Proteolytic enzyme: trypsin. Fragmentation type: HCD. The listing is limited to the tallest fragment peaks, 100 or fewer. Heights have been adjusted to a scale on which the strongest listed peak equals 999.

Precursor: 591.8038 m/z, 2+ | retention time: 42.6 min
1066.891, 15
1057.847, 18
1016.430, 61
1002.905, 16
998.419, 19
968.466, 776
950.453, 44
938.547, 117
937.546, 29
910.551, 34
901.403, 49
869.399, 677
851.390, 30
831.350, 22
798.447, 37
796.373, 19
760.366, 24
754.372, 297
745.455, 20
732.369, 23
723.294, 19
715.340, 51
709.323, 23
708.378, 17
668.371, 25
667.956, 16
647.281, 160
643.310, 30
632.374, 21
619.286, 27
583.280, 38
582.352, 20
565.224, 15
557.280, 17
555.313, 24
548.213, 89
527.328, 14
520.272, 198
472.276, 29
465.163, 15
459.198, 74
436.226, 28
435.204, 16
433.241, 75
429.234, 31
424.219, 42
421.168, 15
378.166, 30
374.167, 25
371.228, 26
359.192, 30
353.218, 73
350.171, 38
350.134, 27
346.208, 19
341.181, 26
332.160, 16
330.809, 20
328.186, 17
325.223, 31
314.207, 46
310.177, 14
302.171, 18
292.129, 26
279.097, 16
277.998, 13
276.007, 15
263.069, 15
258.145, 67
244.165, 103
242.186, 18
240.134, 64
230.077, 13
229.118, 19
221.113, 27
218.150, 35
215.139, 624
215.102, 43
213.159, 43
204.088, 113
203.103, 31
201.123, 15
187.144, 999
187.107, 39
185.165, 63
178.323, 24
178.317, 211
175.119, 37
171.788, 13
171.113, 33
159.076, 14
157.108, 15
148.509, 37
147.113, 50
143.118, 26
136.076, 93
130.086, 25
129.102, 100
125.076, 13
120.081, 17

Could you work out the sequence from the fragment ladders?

The precursor has m/z 591.8038 and charge 2+, which gives a neutral mass of 1181.593 Da.

y fragments, read from the C-terminus, starting with one water and one proton (19.018):
y1 147.113: +128.095 = K
y2 218.150: +71.037 = A
y3 346.208: +128.058 = Q
y4 433.241: +87.033 = S
y5 520.272: +87.031 = S
y7 754.372: +234.100 = possibly A + Y, or F + S, or H + P (order not shown)
y8 869.399: +115.027 = D
y9 968.466: +99.067 = V
MH+ - last y ion: 214.13 = possibly L/I + T (order not shown)

b ladder, starting at 1.007 for a proton, read from the N-terminus:
b2 215.139: +214.132 = possibly L/I + T (order not shown)
b3 314.207: +99.068 = V
b4 429.234: +115.027 = D

That gives [214.132 Da]VD[234.100 Da]SSQAK; these steps do not settle the rest.

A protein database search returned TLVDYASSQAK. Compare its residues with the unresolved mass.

The gap of 214.132 is TL, calculated 214.132.
The gap of 234.100 is YA, calculated 234.100.
Total: 1181.593 Da calculated, 1181.593 Da from the precursor.

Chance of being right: 99%
Peaks accounted for:
- 129.102: y1-H2O
- 130.086: y1-NH3
- 136.076: imm(Y)
- 147.113: y1
- 159.076: internal AS
- 185.165: internal LV-CO
- 187.107: internal VD-CO
- 187.144: a2
- 201.123: y2-NH3
- 213.159: internal LV
- 215.102: internal VD
- 215.139: b2
- 218.150: y2
- 279.097: internal DY
- 314.207: b3
- 328.186: internal LVD
- 346.208: y3
- 350.134: internal DYA
- 374.167: internal ASSQ
- 378.166: internal VDY
- 429.234: b4
- 433.241: y4
- 435.204: y8^2
- 520.272: y5
- 754.372: y7
- 851.390: y8-H2O
- 869.399: y8
- 950.453: y9-H2O
- 968.466: y9